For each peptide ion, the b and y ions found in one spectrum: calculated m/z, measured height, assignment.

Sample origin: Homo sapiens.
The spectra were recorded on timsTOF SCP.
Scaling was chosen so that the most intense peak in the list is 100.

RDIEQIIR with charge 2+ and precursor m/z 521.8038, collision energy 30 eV
1) 886.499(53) [y7]
2) 868.489(25) [b7]
3) 771.472(54) [y6]
4) 755.405(74) [b6]
5) 658.388(12) [y5]
6) 642.321(100) [b5]
7) 529.346(89) [y4]
8) 514.262(73) [b4]
9) 272.135(15) [b2]

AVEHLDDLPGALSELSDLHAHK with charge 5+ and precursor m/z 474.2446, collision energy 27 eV
1) 1136.569(17) [y10]
2) 1118.548(35) [b11]
3) 1049.537(20) [y9]
4) 1047.510(28) [b10]
5) 990.489(19) [b9]
6) 920.495(31) [y8]
7) 893.436(100) [b8]
8) 824.415(35) [b16++]
9) 807.411(93) [y7]
10) 780.352(97) [b7]
11) 737.886(58) [y14++]
12) 724.357(25) [b14++]
13) 720.379(71) [y6]
14) 665.325(20) [b6]
15) 616.320(50) [b12++]
16) 605.352(75) [y5]
17) 568.788(82) [y10++]
18) 559.777(41) [b11++]
19) 550.298(45) [b5]
20) 525.272(44) [y9++]
21) 524.259(71) [b10++]
22) 495.748(25) [b9++]
23) 492.268(33) [y4]
24) 460.751(84) [y8++]
25) 447.222(43) [b8++]
26) 437.214(65) [b4]
27) 404.209(66) [y7++]
28) 390.680(42) [b7++]
29) 360.693(77) [y6++]
30) 355.209(53) [y3]
31) 333.166(50) [b6++]
32) 300.155(46) [b3]
33) 284.172(56) [y2]

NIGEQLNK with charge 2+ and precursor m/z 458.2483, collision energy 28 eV
1) 801.446(25) [y7]
2) 688.362(100) [y6]
3) 655.341(24) [b6]
4) 631.341(33) [y5]
5) 542.257(14) [b5]
6) 502.298(18) [y4]
7) 414.198(8) [b4]
8) 374.240(28) [y3]
9) 261.156(25) [y2]

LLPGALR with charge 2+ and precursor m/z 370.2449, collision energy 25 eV
1) 626.398(39) [y6]
2) 513.314(100) [y5]
3) 452.287(16) [b5]
4) 416.262(31) [y4]
5) 359.240(25) [y3]

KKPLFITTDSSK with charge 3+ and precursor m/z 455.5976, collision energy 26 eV
1) 751.383(24) [y7]
2) 727.487(10) [b6]
3) 638.299(65) [y6]
4) 614.402(100) [b5]
5) 537.251(98) [y5]
6) 467.334(35) [b4]
7) 449.729(42) [y8++]
8) 436.204(29) [y4]
9) 376.195(50) [y7++]
10) 364.247(38) [b6++]
11) 321.177(58) [y3]
12) 307.705(37) [b5++]
13) 234.145(38) [y2]

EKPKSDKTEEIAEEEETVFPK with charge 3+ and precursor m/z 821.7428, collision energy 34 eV
1) 1107.521(62) [y9]
2) 1103.542(56) [y19++]
3) 1043.537(16) [b9]
4) 1036.997(70) [b18++]
5) 978.478(6) [y8]
6) 849.435(29) [y7]
7) 825.891(6) [y14++]
8) 807.896(81) [b14++]
9) 743.375(100) [b13++]
10) 720.393(27) [y6]
11) 678.854(53) [b12++]
12) 643.335(40) [b11++]
13) 591.350(36) [y5]
14) 589.782(67) [y10++]
15) 586.793(57) [b10++]
16) 490.302(67) [y4]
17) 391.234(38) [y3]
18) 244.166(52) [y2]

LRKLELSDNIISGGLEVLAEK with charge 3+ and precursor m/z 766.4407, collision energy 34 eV
1) 1382.800(22) [b12]
2) 1182.684(50) [b10]
3) 1115.631(34) [y11]
4) 1069.600(37) [b9]
5) 1002.547(5) [y10]
6) 915.515(38) [y9]
7) 858.493(49) [y8]
8) 840.530(44) [b7]
9) 720.414(39) [b13++]
10) 691.904(62) [b12++]
11) 648.388(72) [b11++]
12) 640.414(49) [b5]
13) 591.846(62) [b10++]
14) 558.319(100) [y11++]
15) 535.304(62) [b9++]
16) 478.282(33) [b8++]
17) 460.277(78) [y4]
18) 429.750(70) [y8++]
19) 347.193(40) [y3]

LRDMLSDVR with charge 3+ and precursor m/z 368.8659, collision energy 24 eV
1) 516.260(64) [b4]
2) 476.246(84) [y4]
3) 389.214(69) [y3]
4) 385.219(62) [b3]
5) 274.187(100) [y2]